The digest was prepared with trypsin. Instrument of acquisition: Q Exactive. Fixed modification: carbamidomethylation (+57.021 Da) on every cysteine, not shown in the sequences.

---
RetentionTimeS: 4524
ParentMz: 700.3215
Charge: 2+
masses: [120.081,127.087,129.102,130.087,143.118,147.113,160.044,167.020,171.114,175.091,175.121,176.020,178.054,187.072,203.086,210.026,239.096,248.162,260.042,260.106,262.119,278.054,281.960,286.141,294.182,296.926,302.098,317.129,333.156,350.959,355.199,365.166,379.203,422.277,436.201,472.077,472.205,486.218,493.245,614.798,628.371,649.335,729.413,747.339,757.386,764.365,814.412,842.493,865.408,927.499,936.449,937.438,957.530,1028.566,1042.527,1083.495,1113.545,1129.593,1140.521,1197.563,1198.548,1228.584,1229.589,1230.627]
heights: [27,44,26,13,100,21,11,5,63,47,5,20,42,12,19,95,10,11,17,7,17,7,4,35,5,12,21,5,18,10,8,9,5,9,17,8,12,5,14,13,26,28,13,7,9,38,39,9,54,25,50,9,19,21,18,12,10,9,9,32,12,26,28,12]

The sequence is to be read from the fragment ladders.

Precursor m/z 700.3215, charge 2+, neutral mass 1398.628 Da.

y ladder (C-terminus first), start = water + proton (19.018):
y1 147.113: +128.095 = K
y2 248.162: +101.049 = T
y3 379.203: +131.041 = M
y4 493.245: +114.042 = N
y 649.335: +156.090 = possibly R, or G + V
y 764.365: +115.030 = maybe D
y 865.408: +101.043 = T
y 936.449: +71.041 = A
y 1197.563: +261.114 = possibly F + N
MH+ exceeds the last y ion by 202.07, corresponding to possibly A + M, or D + S

b ions: N-terminus first, starting mass one proton (1.007):
b2 203.086: +202.079 = possibly A + M, or D + S, or T + T
b3 260.106: +57.020 = G
b4 317.129: +57.023 = G

Across the two ladders, b 317.129 to the complement of y 936.449: 147.07 = F

These singly charged ions give only part of the sequence: <202.079>GGFAT<115.030><156.090>NMTK.

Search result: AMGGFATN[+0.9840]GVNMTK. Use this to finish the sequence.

AM accounts for the 202.079 gap (calc. 202.078).
N[+0.9840] accounts for the 115.030 gap (calc. 115.027).
GV accounts for the 156.090 gap (calc. 156.090).
Calculated mass 1398.627 Da; observed 1398.628 Da.

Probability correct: 99%
Interpreted peaks: 120.081 imm. F, 129.102 y1-18, 130.087 y1-17, 147.113 y1, 175.091 a2, 203.086 b2, 248.162 y2, 260.106 b3, 262.119 int GGF, 317.129 b4, 333.156 int GGFA, 379.203 y3, 493.245 y4, 649.335 y6, 747.339 y7-17, 764.365 y7, 865.408 y8, 936.449 y9, 1197.563 y12